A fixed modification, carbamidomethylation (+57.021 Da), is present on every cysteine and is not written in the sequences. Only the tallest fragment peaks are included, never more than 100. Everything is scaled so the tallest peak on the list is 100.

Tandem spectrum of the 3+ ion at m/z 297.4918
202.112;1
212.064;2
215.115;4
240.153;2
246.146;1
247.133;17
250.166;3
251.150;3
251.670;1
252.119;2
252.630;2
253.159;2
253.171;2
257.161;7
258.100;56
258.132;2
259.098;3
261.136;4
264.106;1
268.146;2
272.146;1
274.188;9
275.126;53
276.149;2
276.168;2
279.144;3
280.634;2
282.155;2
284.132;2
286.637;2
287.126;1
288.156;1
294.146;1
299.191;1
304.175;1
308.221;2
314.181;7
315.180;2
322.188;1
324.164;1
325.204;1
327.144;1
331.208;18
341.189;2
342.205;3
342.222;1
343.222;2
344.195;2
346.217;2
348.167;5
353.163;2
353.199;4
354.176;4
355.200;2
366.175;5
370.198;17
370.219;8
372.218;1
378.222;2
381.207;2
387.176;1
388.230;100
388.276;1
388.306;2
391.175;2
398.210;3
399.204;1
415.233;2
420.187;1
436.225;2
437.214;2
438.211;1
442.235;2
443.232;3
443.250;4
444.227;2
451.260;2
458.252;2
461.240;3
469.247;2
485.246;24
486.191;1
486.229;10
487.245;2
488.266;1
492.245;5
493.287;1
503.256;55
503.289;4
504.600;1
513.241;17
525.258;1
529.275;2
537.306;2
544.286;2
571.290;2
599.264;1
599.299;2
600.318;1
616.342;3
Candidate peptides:
1. HHLDGGVR	98%
Mods: none | Molecular formula: C37H59N15O11 | Calculated mass: 889.4518 Da
Ion assignments: a2 (247.133) | int HL (251.150) | b4++ (252.119) | y2-NH3 (257.161) | y2 (274.188) | b2 (275.126) | b5++ (280.634) | y3-NH3 (314.181) | y3 (331.208) | int HLD (366.175) | b3-H2O (370.198) | y4-H2O (370.219) | y4 (388.230) | y5-H2O (485.246) | y5-NH3 (486.229) | y5 (503.256) | b6-H2O (599.264) | y6 (616.342)

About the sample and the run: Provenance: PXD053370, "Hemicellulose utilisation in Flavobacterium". Origin (species): Flavobacterium sp. F52. Whole-cell proteomics of Flavobacterium strains grown on xyloglucan versus glucose as sole carbon source to identify the machinery for xyloglucan utilisation. Triplicate cultures were compared by label-free quantification, revealing an induced polysaccharide utilisation locus (XyGUL). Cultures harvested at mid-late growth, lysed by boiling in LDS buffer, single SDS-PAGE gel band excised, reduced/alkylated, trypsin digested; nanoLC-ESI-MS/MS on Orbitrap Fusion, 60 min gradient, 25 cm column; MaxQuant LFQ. Digestion enzyme: trypsin. Instrument | Orbitrap Fusion.